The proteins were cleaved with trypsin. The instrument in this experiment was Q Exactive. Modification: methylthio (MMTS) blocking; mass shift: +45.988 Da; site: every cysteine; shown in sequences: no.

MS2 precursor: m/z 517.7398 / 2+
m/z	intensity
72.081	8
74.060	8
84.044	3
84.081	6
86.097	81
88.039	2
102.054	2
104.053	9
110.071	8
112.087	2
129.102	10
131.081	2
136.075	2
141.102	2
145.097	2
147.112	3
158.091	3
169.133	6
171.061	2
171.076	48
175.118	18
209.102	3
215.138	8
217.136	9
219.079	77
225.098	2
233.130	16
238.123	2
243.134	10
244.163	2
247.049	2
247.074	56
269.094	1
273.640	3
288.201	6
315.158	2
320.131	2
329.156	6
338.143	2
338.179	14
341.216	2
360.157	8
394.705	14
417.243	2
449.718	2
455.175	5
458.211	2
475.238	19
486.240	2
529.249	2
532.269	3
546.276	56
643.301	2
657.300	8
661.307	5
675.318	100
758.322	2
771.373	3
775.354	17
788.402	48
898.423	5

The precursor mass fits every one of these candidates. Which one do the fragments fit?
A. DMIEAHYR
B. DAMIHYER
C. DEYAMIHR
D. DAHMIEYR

Final answer: A, DMIEAHYR. Ion matches (b and y): 10 for A, 1 for B, 1 for C and 3 for D.

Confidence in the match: 99%
Annotated peaks:
84.04 imm(E-H2O)
86.10 imm(L/I)
88.04 a_1
102.05 imm(E)
104.05 imm(M)
110.07 imm(H)
112.09 imm(R-NH3)
136.08 imm(Y)
158.09 y_1-NH3
175.12 y_1
209.10 int. AH
215.14 int. IE-CO
219.08 a_2
243.13 int. IE
247.07 b_2
273.64 y_4++
320.13 int. EAH-H2O
329.16 y_5-H2O++
338.14 int. EAH
338.18 y_2
360.16 b_3
394.71 y_6++
458.21 y_3-NH3
475.24 y_3
529.25 y_4-NH3
546.28 y_4
675.32 y_5
771.37 y_6-NH3
788.40 y_6